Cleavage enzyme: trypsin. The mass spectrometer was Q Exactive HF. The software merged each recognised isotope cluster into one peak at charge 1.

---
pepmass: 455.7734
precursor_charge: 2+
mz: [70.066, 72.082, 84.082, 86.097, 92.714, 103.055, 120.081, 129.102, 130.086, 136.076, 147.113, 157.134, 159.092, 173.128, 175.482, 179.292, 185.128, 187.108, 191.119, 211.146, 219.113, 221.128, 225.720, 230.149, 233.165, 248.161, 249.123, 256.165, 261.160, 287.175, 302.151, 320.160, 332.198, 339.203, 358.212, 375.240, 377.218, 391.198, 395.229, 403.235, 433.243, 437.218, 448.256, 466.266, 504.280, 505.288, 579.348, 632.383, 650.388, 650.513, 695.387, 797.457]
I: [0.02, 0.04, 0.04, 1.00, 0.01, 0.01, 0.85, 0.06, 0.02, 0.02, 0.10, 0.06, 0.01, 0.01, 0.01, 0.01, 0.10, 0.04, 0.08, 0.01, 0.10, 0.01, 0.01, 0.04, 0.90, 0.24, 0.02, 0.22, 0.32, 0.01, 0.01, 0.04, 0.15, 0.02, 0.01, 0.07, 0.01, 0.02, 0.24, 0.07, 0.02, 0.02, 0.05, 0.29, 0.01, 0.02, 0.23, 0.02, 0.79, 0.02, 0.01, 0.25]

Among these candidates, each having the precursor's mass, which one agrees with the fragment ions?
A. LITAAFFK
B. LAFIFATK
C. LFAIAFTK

(C)

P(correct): 99%
Ion assignments:
ion	m/z
imm(K-NH3)	84.082
imm(L/I)	86.097
imm(F)	120.081
y1-H2O	129.102
y1-NH3	130.086
y1	147.113
internal AI-CO	157.134
internal AI	185.128
internal FA-CO	191.119
internal FA	219.113
internal FT-CO	221.128
y2-H2O	230.149
a2	233.165
y2	248.161
internal FT	249.123
internal AIA	256.165
b2	261.160
internal AFT-H2O	302.151
internal AFT	320.160
b3	332.198
y3-H2O	377.218
y3	395.229
internal FAIA	403.235
internal IAFT	433.243
y4-H2O	448.256
y4	466.266
y5	579.348
y6-H2O	632.383
y6	650.388
y7	797.457